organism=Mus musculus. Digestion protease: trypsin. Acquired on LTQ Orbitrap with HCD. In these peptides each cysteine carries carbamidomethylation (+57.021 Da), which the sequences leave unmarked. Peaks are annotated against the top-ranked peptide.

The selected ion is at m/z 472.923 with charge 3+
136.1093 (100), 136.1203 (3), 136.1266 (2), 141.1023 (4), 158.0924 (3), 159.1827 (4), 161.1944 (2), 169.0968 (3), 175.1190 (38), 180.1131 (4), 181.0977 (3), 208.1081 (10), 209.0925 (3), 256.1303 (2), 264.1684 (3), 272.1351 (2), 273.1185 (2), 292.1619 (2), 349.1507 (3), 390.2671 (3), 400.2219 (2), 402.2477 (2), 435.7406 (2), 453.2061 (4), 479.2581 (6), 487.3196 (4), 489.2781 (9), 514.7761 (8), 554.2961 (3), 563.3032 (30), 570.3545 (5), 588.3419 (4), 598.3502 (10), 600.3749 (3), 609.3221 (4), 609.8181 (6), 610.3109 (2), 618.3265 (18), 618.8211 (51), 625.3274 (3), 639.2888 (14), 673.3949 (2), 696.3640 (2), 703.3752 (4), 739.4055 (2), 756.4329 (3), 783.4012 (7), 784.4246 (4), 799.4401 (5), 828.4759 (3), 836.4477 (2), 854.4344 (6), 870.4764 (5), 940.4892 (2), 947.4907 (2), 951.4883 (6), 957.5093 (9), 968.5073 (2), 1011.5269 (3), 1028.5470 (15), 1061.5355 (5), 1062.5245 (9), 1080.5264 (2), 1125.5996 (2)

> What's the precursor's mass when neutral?
(m/z − 1.00728) × 3 = 1415.747 Da.

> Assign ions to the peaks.
ion	m/z
y1 +R	175.12
y3 +YD	453.21
y4 +W	639.29
y5 +K(me2+4)	799.44
y5 2+	400.22
y6 +A	870.48
y6 2+	435.74
y7 +S	957.51
y7 2+	479.26
y8 +A	1028.55
y8 2+	514.78
y9 +P	1125.60
y9 2+	563.30
b2 +(me2+4)-MQ	292.16
b6	618.33
y1-NH3	158.09
y2-H2O	272.14
y2-NH3	273.12
y7-NH3	940.49
y8-NH3	1011.53
y9-H2O 2+	554.30
y10-NH3 2+	618.82
a1	136.11
a2	264.17
int(PA-CO)	141.10
int(PA)	169.10
int(PAS)	256.13
int(ASAK(me2+4))	390.27
int(PASAK(me2+4))	487.32
int(K(me2+4)WYD)	625.33
int(PASAK(me2+4)W)	673.39

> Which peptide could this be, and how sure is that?
(me2+4)-MQPASAK(me2+4)WYDR
P(correct): 0.90

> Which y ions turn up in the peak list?
y1, y3, y4, y5, y6, y7, y8 and y9.

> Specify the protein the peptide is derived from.
Prostaglandin E synthase 3 (Ptges3, Q9R0Q7), residues 1 to 11.

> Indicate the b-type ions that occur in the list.
b2 and b6.

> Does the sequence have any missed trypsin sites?
There are none.